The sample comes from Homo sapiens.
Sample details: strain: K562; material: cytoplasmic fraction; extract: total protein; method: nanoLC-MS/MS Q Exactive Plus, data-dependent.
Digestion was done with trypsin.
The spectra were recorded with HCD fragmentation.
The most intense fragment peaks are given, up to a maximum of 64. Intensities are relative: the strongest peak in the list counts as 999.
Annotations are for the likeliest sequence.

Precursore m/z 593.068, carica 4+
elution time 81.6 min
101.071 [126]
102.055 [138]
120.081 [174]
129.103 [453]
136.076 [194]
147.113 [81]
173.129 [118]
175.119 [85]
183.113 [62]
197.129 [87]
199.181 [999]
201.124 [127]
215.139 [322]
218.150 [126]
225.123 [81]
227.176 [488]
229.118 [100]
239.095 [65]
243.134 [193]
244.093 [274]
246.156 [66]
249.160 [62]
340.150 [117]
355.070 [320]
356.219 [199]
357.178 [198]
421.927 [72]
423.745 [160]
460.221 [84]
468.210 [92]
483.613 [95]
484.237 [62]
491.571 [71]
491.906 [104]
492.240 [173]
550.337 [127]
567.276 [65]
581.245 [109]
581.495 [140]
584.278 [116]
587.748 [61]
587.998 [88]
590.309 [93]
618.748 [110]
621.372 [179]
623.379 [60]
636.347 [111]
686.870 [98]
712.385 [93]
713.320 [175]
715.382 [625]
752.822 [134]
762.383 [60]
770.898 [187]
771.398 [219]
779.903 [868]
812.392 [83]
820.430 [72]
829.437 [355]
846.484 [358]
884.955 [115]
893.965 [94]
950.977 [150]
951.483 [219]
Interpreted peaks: y1 +K (147.113) | y2 +A (218.150) | y5 +GFK (550.337) | y6 +A (621.372) | y8 +PQ (846.484) | y8++ (423.745) | y12++ (636.347) | y13++ +T (686.870) | y14++ +G (715.382) | y15++ +E (779.903) | y16++ +V (829.437) | y18++ +DQ (950.977) | b2 +LL (227.176) | b3 +E (356.219) | b6 +LDQ (712.385) | b14++ (762.383) | y1-H2O (129.103) | y2-NH3 (201.124) | y15-H2O++ (770.898) | y16-H2O++ (820.430) | y17-NH3++ (884.955) | a2 (199.181) | int(LE-CO) (215.139) | int(LE-H2O) (225.123) | int(LD) (229.118) | int(LE) (243.134) | int(DQ) (244.093) | int(LDQ) (357.178) | immonium Q (101.071) | immonium E (102.055) | immonium F (120.081) | y15-H2O++ M+1 (771.398) | y18++ M+1 (951.483)
ID: LLELDQVEGTGRPDPQAGFKAK
Assignment confidence: very high, 99%
PTMs: none
Molecular formula: C104H169N29O34
Monoisotopic mass: 2368.2387 Da
Share of listed intensity explained: 71%
From protein: Docking protein 3 (DOK3, Q7L591)
Protein's organism: Homo sapiens
Order not fixed by the main ion series: D5-Q6, G11-D14, P15-Q16, G18-K20